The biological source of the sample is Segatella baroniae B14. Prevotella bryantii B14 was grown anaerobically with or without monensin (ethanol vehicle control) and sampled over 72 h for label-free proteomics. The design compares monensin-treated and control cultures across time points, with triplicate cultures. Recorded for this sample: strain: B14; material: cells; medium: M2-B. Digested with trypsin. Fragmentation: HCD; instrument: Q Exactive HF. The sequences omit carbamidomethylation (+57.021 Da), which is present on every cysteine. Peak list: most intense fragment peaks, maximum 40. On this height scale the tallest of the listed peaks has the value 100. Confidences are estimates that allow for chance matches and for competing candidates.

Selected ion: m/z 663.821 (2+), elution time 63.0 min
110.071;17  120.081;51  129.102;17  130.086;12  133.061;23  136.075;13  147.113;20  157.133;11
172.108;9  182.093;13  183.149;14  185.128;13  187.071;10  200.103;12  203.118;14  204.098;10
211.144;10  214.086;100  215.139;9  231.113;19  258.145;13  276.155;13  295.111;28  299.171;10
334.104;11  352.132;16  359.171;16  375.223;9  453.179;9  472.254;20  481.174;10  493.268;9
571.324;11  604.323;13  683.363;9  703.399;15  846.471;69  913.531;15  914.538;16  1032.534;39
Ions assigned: 147.113 = y1 +K, 276.155 = y2 +E, 375.223 = y3 +V, 846.471 = y7, 1032.534 = y9 +GE, 295.111 = b2 +FM[+15.9949], 352.132 = b3 +G, 481.174 = b4 +E, 129.102 = y1-H2O, 130.086 = y1-NH3, 258.145 = y2-H2O, 231.113 = b2-CH4SO, 453.179 = a4, 334.104 = M[+15.9949]GE internal, 359.171 = PFN internal, 472.254 = PFNL internal, 571.324 = PFNLV internal, 120.081 = imm F
Peptide candidates: {"FM[+15.9949]GEPFNLVEK": "very strong, 99%"}
Mods: oxidation on M2; Molecular formula: C61H91N13O18S; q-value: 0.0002; Protein: Chaperone protein DnaK (dnaK, D8DYF6); Stretches of unproven order: F1-M2, P5-L8